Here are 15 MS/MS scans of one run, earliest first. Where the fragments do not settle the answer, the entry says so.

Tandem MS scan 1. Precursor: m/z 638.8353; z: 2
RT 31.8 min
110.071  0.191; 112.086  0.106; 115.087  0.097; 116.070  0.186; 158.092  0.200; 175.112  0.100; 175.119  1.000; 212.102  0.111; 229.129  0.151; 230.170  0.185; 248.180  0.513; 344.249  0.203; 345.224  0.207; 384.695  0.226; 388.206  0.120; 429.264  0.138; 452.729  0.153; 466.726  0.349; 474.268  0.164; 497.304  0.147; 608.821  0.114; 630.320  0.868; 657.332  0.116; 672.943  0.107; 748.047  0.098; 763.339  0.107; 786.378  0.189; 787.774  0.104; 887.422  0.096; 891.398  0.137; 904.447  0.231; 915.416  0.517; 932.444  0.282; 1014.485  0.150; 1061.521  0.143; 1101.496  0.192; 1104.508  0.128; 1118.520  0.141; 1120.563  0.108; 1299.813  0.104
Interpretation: [TMT6plex]-RQC[Carbamidomethyl]EEVAR
Confidence: 0.85
Ion assignments: 112.09: immonium R-NH3; 158.09: y1-NH3; 175.12: y1; 229.13: y2-NH3; 230.17: intact tag; 345.22: y3; 466.73: b5++; 474.27: y4; 497.30: b2-NH3; 630.32: precursor-NH3++; 657.33: b3-NH3; 763.34: y6; 786.38: b4-NH3; 891.40: y7; 904.45: a5; 915.42: b5-NH3; 932.44: b5; 1014.49: b6-NH3

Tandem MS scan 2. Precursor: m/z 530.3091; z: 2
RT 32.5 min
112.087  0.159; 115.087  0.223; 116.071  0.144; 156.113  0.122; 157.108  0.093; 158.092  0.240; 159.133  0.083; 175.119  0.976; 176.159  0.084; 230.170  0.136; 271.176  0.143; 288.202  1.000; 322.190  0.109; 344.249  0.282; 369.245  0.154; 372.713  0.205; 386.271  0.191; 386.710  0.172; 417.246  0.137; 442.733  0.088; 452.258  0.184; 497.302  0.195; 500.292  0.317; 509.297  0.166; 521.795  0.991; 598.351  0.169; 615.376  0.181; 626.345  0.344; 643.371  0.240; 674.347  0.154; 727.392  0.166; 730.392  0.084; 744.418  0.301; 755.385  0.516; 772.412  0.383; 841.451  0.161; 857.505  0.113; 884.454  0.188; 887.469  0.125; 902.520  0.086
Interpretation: [TMT6plex]-REGAEIR
Confidence: 0.30
Ion assignments: 112.09: immonium R-NH3; 157.11: y1-H2O; 158.09: y1-NH3; 175.12: y1; 230.17: intact tag; 271.18: y2-NH3; 288.20: y2; 322.19: b4++; 386.27: b1; 386.71: b5++; 417.25: y3; 497.30: b2-H2O; 521.80: precursor-NH3++; 615.38: a4; 626.35: b4-NH3; 643.37: b4; 674.35: y6; 744.42: a5; 755.39: b5-NH3; 772.41: b5

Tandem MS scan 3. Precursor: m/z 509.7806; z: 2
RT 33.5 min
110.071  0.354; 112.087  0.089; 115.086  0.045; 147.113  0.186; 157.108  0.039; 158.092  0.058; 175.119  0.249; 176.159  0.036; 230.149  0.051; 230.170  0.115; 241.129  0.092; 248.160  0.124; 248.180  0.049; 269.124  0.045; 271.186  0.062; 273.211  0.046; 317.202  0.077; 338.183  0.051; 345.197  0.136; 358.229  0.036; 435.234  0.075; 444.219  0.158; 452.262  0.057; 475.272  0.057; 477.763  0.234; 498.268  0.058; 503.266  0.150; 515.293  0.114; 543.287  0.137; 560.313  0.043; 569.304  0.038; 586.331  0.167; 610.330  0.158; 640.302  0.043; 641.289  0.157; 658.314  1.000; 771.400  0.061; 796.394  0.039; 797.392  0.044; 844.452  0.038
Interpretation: not identified

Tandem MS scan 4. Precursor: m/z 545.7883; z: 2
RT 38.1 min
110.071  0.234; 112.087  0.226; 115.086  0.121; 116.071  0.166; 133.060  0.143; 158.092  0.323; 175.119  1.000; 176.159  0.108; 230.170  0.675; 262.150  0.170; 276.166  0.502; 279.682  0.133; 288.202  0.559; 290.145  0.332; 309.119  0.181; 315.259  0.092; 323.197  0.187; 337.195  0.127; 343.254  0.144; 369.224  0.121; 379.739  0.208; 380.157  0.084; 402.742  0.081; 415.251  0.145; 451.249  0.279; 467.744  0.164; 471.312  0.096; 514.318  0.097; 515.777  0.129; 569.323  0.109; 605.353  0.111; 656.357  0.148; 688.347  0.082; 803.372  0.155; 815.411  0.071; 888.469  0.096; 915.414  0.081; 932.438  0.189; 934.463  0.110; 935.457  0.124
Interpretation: [TMT6plex]-SEQNDLR
Confidence: 0.30
Ion assignments: 112.09: immonium R-NH3; 158.09: y1-NH3; 175.12: y1; 230.17: intact tag; 288.20: y2; 688.35: b4; 803.37: b5

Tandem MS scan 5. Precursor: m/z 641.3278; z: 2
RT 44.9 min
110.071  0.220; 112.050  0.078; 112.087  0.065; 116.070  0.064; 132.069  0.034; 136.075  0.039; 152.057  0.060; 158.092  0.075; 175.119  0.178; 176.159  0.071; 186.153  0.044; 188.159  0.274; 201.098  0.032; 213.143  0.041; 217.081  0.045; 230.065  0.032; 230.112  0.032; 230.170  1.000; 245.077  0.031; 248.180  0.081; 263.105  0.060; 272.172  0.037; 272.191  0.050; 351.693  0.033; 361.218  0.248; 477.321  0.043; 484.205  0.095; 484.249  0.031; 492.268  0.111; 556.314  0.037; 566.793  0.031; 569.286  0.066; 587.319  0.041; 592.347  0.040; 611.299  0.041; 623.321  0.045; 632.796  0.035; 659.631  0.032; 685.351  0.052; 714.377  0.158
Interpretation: not identified

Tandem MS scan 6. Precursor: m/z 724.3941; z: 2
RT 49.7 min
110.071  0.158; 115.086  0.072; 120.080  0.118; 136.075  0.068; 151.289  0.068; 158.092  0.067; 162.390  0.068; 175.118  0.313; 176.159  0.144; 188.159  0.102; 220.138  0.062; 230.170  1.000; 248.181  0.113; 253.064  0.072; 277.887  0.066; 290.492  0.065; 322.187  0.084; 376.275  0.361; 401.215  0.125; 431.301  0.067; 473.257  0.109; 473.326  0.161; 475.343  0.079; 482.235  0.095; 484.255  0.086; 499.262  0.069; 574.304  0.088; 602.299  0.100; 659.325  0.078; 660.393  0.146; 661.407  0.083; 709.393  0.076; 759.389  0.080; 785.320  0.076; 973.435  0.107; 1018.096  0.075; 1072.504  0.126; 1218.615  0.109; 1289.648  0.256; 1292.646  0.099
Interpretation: [TMT6plex]-GGEEGQGEVK[TMT6plex]
Confidence: 0.90
Ion assignments: 230.17: intact tag; 376.28: y1; 473.26: b3; 475.34: y2; 574.30: a4; 602.30: b4; 659.33: b5; 661.41: y4; 973.44: b8; 1072.50: b9

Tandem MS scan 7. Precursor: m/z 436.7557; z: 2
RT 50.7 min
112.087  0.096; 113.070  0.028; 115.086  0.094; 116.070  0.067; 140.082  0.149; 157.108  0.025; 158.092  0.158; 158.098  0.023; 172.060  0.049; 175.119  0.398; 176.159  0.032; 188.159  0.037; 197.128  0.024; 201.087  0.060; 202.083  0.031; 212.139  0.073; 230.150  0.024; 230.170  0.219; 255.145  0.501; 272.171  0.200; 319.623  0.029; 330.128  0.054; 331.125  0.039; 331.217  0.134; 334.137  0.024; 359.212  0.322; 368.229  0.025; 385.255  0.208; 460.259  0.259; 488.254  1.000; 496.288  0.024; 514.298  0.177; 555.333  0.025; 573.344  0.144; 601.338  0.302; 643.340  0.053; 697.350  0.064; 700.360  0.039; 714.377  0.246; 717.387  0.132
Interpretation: unknown

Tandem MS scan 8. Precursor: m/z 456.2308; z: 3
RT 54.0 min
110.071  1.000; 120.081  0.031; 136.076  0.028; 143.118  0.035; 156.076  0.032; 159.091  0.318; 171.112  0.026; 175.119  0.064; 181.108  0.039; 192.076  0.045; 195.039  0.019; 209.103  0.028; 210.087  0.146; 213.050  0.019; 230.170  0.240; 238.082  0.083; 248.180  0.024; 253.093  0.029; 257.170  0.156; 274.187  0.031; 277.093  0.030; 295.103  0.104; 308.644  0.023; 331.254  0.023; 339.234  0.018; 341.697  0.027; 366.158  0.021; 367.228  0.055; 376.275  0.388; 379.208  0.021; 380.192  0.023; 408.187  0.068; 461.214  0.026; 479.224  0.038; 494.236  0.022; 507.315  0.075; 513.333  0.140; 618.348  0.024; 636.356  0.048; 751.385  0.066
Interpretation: no confident match

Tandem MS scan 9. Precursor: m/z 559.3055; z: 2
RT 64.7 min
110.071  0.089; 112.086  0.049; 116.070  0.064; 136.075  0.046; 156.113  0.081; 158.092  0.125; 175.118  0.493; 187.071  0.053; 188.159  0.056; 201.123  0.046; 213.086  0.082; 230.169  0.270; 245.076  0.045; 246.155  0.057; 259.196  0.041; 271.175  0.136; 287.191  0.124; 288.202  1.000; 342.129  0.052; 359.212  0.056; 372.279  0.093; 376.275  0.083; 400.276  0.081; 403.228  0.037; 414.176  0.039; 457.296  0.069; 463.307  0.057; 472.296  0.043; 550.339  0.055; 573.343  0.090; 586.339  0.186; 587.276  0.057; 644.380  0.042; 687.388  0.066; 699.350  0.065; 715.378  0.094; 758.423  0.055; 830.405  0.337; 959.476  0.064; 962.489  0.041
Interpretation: [TMT6plex]-GLGEEDIR
Confidence: 0.95
Ion assignments: 112.09: immonium R-NH3; 158.09: y1-NH3; 175.12: y1; 187.07: int GE; 230.17: intact tag; 245.08: int ED; 259.20: a1; 271.18: y2-NH3; 287.19: b1; 288.20: y2; 372.28: a2; 400.28: b2; 403.23: y3; 457.30: b3; 586.34: b4; 687.39: a5; 715.38: b5; 830.41: b6

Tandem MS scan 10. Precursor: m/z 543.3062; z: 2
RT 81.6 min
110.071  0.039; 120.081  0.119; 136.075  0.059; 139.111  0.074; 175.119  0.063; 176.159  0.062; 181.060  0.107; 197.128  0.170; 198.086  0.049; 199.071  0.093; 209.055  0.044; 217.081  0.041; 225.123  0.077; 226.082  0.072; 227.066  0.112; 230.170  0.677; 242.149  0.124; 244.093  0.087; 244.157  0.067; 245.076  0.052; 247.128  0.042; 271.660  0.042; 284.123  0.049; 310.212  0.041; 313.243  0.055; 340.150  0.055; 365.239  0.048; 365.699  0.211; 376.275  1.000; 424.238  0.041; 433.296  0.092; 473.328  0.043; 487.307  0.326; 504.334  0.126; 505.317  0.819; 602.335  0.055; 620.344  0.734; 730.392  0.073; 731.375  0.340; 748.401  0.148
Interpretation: none found

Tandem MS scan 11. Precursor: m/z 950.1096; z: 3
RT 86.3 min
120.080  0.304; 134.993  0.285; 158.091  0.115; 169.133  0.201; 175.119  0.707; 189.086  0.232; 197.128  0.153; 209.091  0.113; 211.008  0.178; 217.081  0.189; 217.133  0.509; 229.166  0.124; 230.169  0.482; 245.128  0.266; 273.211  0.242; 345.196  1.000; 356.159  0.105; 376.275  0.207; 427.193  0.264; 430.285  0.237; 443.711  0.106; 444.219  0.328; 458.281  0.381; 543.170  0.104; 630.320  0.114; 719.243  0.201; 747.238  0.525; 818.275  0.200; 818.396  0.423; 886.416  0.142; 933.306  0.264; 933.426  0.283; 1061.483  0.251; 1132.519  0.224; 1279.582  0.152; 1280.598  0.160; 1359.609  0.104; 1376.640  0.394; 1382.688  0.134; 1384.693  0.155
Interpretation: no confident match

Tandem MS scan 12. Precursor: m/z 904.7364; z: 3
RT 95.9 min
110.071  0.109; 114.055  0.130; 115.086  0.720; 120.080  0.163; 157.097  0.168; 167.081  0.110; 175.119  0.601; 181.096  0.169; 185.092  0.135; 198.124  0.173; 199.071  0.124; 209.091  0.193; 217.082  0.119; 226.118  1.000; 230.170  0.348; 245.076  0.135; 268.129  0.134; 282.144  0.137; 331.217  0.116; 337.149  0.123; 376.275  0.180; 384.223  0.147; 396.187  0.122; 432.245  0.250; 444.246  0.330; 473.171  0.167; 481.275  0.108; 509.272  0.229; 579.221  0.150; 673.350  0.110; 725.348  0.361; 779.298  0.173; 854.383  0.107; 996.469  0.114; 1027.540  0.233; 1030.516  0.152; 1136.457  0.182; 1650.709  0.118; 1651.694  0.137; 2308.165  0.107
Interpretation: no reliable match

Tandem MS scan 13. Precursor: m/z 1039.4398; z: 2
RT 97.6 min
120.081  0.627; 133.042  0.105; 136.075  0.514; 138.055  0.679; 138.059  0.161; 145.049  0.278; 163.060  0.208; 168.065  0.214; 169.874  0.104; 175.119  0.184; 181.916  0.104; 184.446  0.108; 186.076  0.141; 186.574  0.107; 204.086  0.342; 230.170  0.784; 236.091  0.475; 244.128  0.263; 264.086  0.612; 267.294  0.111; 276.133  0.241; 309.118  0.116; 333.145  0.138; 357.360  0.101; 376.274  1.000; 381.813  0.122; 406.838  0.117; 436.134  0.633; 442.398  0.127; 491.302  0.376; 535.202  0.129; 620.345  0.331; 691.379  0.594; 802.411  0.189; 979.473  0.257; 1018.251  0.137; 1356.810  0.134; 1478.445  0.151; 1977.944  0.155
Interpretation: unknown

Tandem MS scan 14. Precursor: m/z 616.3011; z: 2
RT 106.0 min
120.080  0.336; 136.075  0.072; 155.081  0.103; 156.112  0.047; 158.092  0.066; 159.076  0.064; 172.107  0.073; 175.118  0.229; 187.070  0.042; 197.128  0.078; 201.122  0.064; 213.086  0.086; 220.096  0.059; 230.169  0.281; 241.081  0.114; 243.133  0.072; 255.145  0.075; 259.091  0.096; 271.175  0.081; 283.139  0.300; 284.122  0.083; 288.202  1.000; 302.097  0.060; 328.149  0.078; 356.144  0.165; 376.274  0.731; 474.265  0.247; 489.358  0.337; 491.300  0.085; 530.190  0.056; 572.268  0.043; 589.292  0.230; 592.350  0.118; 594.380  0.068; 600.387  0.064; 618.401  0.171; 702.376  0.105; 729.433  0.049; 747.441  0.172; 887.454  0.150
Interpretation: unidentified

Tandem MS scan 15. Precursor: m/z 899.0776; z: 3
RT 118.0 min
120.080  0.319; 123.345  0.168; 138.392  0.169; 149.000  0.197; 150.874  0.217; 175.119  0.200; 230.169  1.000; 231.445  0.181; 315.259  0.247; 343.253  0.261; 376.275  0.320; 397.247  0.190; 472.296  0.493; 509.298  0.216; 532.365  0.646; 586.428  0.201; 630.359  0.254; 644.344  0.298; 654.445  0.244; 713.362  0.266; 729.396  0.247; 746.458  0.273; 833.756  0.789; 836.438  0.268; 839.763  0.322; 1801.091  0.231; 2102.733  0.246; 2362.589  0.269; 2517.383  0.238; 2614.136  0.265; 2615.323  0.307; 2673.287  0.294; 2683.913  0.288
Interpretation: [TMT6plex]-LEGDS[Phospho]DVDS[Phospho]ELEDRVDGVK[TMT6plex]
Confidence: 0.99
Ion assignments: 230.17: intact tag; 315.26: a1; 343.25: b1; 376.28: y1; 472.30: b2; 509.30: y7++; 532.37: y3; 630.36: y9++; 644.34: b4; 713.36: b5-H3PO4; 729.40: y11-H3PO4++; 746.46: y5; 836.44: y13-H3PO4++

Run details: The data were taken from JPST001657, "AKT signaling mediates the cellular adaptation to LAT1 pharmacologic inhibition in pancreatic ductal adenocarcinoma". Organism: Homo sapiens. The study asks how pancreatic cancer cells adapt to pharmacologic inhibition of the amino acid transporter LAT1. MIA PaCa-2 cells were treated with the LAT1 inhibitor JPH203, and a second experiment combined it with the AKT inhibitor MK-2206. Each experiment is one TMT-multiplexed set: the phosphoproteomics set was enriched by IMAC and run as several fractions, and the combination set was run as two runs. The sample: strain: MIA PaCa-2; material: cells. Digestion was done with trypsin. Measured on Q Exactive.